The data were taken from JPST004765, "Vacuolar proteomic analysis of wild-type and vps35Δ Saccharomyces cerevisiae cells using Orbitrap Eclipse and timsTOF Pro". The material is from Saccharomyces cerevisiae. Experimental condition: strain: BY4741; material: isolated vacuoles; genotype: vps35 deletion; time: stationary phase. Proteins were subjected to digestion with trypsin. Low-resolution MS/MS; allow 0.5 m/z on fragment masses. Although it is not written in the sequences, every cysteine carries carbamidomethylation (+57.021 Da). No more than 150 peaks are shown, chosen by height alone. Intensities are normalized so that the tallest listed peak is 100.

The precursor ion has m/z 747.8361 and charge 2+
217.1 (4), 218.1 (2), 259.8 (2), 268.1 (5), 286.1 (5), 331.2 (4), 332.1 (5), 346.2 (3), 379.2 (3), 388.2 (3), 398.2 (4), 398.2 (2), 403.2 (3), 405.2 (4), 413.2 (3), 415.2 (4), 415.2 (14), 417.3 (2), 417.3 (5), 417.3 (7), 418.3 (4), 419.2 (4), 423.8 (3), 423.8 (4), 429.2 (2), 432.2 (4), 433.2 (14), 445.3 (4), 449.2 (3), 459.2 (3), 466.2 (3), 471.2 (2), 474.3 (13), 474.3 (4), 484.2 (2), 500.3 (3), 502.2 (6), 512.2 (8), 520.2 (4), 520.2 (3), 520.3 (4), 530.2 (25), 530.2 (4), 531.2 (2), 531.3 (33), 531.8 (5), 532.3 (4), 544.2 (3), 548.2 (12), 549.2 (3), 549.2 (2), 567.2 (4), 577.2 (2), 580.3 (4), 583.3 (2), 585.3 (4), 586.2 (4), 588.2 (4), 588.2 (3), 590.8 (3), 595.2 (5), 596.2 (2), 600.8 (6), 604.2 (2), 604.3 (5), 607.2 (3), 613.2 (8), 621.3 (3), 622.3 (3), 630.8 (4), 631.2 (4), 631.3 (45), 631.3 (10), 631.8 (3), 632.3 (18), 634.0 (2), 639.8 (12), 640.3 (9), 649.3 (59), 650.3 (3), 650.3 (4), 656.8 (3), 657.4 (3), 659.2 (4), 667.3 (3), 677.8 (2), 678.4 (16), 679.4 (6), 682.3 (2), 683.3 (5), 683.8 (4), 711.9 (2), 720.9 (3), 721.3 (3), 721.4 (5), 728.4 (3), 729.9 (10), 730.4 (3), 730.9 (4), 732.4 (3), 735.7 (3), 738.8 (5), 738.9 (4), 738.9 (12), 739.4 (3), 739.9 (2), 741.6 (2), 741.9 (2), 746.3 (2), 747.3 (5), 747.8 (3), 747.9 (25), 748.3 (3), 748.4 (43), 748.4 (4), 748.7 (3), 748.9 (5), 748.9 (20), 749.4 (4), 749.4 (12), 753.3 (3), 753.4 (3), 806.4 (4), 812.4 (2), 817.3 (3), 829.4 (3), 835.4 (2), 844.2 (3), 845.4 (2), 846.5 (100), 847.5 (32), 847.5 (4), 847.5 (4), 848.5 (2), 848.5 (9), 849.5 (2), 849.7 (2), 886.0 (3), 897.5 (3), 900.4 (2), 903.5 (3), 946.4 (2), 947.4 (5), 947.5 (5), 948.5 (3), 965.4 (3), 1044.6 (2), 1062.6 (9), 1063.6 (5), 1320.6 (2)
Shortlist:
1. ESSEDTPAFNEIR (confidence 99%)
Modified residues: none
Mass error: -3.9 ppm
Share of listed intensity explained: 47%
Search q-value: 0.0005
Neutral mass: 1493.658 Da
Cleavage: one end was not made by the enzyme
Order taken from the database: E1-S2, S3-E4, P7-A8, E11-I12
Annotation:
217.1: b2
286.1: b3-H2O
405.2: a4
415.2: b4-H2O
417.3: y3
433.2: b4
474.3: y8²⁺
520.2: a5
530.2: b5-H2O
531.3: y4
548.2: b5
549.2: b5 13C
631.3: b6-H2O
639.8: y11²⁺
649.3: b6
650.3: b6 13C
678.4: y5
679.4: y5 13C
728.4: b7-H2O
732.4: y6-NH3
738.9: parent-H2O²⁺
817.3: b8
829.4: y7-NH3
846.5: y7
847.5: y7 13C
946.4: b9-H2O
947.5: y8
948.5: y8 13C
1044.6: y9-H2O
1062.6: y9
1063.6: y9 13C
1320.6: b12